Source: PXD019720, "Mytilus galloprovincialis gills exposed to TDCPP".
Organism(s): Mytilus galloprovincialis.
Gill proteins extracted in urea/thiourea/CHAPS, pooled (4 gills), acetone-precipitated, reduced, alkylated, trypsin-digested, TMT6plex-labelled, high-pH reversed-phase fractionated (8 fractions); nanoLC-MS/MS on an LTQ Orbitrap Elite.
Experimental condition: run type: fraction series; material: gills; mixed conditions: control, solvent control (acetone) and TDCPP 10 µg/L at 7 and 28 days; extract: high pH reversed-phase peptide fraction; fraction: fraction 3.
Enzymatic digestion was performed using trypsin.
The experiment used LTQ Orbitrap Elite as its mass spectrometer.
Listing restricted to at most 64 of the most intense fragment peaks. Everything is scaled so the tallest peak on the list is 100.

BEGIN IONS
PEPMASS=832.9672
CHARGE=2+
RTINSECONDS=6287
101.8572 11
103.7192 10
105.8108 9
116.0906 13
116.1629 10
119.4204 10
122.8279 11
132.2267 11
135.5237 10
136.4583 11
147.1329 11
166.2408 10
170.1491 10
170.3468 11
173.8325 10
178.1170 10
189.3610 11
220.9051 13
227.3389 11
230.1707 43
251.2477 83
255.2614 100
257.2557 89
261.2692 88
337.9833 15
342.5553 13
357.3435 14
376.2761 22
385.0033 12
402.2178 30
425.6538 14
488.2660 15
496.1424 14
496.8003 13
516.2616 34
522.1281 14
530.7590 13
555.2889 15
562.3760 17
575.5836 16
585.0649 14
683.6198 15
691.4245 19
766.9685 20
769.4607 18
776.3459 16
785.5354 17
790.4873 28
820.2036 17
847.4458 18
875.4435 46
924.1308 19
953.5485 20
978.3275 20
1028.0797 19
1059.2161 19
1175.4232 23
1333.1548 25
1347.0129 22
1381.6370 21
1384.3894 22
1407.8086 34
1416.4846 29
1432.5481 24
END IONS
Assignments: 376.28 = y1 | 562.38 = y3 | 691.42 = y4 | 790.49 = y5 | 953.55 = y6 | 402.22 = b2 | 516.26 = b3 | 875.44 = b6 | 488.27 = a3 | 847.45 = a6 | 230.17 = cleaved tag
First choice: [TMT6plex]-GDNPVYVESVK[TMT6plex] - 99%
Modified residues: a TMT 6/10/11-plex tag on the N-terminus and a TMT 6/10/11-plex tag on K11
Precursor error: +0.7 ppm
Intensity explained: 21%
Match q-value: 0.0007
Measured neutral mass: 1663.920 Da